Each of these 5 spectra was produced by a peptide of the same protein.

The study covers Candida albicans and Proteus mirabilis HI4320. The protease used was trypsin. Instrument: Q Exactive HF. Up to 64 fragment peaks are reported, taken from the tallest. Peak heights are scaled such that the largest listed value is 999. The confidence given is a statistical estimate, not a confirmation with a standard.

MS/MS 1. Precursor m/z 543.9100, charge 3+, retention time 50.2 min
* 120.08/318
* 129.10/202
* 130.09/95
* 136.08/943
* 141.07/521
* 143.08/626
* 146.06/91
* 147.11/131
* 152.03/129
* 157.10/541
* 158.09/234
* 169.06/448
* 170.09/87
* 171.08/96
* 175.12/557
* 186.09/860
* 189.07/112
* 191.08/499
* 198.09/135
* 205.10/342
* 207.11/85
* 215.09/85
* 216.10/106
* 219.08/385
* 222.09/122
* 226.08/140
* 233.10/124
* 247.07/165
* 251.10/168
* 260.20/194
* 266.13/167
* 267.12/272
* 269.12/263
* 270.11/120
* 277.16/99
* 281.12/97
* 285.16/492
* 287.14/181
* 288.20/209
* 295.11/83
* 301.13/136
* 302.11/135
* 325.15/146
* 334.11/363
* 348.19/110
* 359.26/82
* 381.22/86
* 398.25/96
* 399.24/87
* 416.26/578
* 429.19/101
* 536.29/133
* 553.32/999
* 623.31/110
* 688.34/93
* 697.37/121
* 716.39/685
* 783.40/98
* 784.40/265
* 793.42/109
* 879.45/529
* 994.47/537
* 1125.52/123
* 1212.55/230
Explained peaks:
y1 +R: 175.12
y2 +I: 288.20
y3 +Q: 416.26
y4 +H: 553.32
y4^2: 277.16
y5 +Y: 716.39
y6 +Y: 879.45
y7 +D: 994.47
y8 +M: 1125.52
y9 +S: 1212.55
b2 +AN: 186.09
b3 +T: 287.14
y3-NH3: 399.24
y4-NH3: 536.29
b2-NH3: 169.06
b3-H2O: 269.12
b3-NH3: 270.11
a2: 158.09
int(MS-CO): 191.08
int(NT-H2O): 198.09
int(TM-CO): 205.10
int(TM-H2O): 215.09
int(NT): 216.10
int(MS): 219.08
int(TM): 233.10
int(MD): 247.07
int(HQ): 266.13
int(YH): 301.13
int(SMD): 334.11
int(YHQ): 429.19
imm Y: 136.08
Interpretation: ANTMSMDYYHQIR (confidence 99%)

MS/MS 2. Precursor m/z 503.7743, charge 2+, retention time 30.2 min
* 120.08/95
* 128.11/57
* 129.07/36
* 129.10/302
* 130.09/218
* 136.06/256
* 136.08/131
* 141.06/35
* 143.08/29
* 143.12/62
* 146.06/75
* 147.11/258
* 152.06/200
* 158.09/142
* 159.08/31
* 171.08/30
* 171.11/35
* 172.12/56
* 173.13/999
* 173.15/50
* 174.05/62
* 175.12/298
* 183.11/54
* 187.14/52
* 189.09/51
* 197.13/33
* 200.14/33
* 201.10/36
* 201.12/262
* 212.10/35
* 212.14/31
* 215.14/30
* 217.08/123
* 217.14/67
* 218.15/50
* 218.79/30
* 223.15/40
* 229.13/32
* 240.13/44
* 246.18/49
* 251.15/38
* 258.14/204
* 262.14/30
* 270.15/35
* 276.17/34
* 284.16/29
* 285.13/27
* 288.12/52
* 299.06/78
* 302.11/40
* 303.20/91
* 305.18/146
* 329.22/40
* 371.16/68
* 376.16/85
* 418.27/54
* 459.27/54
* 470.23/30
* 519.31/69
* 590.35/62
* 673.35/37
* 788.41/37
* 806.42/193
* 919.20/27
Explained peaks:
y1 +K: 147.11
y2 +A: 218.15
y3 +S: 305.18
y4 +L: 418.27
y5 +T: 519.31
y6 +A: 590.35
y8 +SE: 806.42
b2 +SL: 201.12
y1-H2O: 129.10
y1-NH3: 130.09
y2-H2O: 200.14
y8-H2O: 788.41
b2-H2O: 183.11
b3-H2O: 270.15
b5-H2O: 470.23
a2: 173.13
int(SA-H2O): 141.06
int(SA): 159.08
int(TL-CO): 187.14
int(SE-CO): 189.09
int(TL-H2O): 197.13
int(TL): 215.14
int(SE): 217.08
int(SEA): 288.12
Interpretation: SLSEATLSAK (confidence 99%)

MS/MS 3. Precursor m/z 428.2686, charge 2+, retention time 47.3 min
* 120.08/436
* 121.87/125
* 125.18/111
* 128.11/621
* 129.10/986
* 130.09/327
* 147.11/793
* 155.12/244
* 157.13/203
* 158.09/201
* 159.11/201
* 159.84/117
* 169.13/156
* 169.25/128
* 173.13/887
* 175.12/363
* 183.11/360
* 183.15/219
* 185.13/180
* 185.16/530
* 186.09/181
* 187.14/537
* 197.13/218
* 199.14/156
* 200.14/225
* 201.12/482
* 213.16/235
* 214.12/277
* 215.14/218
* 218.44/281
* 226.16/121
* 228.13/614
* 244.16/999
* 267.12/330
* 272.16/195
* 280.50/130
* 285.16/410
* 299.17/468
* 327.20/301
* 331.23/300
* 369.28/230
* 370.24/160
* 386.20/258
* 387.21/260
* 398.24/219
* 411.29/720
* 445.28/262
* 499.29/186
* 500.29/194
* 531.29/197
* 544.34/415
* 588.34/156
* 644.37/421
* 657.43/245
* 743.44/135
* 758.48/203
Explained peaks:
y1 +K: 147.11
y2 +P: 244.16
b2 +IS: 201.12
b3 +A: 272.16
b5 +LN: 499.29
y1-H2O: 129.10
y1-NH3: 130.09
y2-H2O: 226.16
b2-H2O: 183.11
a2: 173.13
int(ALN): 299.17
int(SALN): 386.20
Interpretation: ISALNIPK (confidence 95%)

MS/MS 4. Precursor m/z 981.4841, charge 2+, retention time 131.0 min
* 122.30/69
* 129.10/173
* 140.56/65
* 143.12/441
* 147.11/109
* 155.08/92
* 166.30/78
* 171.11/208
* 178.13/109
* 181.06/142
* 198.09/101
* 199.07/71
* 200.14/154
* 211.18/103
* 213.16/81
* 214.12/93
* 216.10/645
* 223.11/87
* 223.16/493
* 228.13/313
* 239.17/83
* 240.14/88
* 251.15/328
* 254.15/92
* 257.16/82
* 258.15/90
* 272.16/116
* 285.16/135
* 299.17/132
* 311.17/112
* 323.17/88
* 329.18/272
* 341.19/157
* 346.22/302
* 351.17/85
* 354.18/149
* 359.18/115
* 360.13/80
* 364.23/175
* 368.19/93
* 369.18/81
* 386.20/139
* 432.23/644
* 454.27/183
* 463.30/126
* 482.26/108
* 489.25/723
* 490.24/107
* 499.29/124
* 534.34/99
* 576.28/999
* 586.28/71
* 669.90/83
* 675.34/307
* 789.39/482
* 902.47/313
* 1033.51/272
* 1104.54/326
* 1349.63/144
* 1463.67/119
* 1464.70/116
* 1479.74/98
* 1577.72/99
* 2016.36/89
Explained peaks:
y1 +K: 147.11
y4 +PGM: 432.23
y5 +G: 489.25
y6 +S: 576.28
y7 +V: 675.34
y8 +N: 789.39
y9 +I: 902.47
y10 +M: 1033.51
y11 +A: 1104.54
y13 +NM: 1349.63
y14 +N: 1463.67
b2 +GI: 171.11
b3 +T: 272.16
b4 +N: 386.20
b5 +L: 499.29
y1-H2O: 129.10
b3-H2O: 254.15
b4-H2O: 368.19
b4-NH3: 369.18
b5-NH3: 482.26
a2: 143.12
int(GP): 155.08
int(TN-H2O): 198.09
int(NL-CO): 200.14
int(NV): 214.12
int(TN): 216.10
int(NL): 228.13
int(ITN-H2O): 311.17
int(ITN): 329.18
int(NNM): 360.13
Interpretation: GITNLNNMAMINVSGPGMK (confidence 99%)

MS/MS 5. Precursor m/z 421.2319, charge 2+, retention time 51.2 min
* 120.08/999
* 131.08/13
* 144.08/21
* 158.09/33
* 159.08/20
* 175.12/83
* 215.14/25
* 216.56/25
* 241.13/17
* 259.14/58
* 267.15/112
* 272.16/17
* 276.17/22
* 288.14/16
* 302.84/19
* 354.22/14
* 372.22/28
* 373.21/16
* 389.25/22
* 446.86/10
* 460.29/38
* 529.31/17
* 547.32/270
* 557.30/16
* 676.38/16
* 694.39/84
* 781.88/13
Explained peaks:
y1 +R: 175.12
y2 +T: 276.17
y3 +L: 389.25
y4 +A: 460.29
y5 +S: 547.32
y6 +F: 694.39
y1-NH3: 158.09
y2-NH3: 259.14
y3-NH3: 372.22
y5-H2O: 529.31
y6-H2O: 676.38
a2: 267.15
int(SA-CO): 131.08
int(SA): 159.08
int(LT): 215.14
int(SAL): 272.16
int(SALT): 373.21
imm F: 120.08
Interpretation: FFSALTR (confidence 99%)

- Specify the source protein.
  Bifunctional aspartokinase/homoserine dehydrogenase (thrA, B1VJ39, Proteus mirabilis).

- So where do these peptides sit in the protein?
  ISALNIPK (174-181), GITNLNNMAMINVSGPGMK (308-326), FFSALTR (416-422), ANTMSMDYYHQIR (581-593), SLSEATLSAK (652-661).

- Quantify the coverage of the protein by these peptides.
  Sequence coverage is 7% (57 of 819 residues).